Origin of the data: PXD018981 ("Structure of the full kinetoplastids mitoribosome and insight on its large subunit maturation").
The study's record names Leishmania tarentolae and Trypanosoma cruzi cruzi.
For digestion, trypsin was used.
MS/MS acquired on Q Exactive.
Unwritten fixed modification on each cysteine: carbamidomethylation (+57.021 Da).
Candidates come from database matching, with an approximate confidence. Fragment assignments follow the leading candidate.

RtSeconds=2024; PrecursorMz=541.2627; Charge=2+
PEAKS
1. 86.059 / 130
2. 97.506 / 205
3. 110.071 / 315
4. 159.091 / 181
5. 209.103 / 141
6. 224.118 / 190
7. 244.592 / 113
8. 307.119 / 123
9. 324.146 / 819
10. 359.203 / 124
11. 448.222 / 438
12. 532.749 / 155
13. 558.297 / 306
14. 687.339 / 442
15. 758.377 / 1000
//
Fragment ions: 359.203 (y(3)+ +PSR), 558.297 (y(6)+ +GAA), 687.339 (y(7)+ +E), 758.377 (y(8)+ +A), 448.222 (y(9)++ +H), 324.146 (b(2)+ +WH), 532.749 (prec-NH3++), 209.103 (internal-HA), 110.071 (Imm-H), 159.091 (Imm-W)
Proposed peptide: WHAEGAAPSR
Estimated confidence: 99%
Elemental formula: C47H68N16O14; Theoretical neutral mass: 1080.5101 Da; Share of listed intensity explained: 84%; Bonds covered: 5 of 9; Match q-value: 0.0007; Measured neutral mass: 1080.511 Da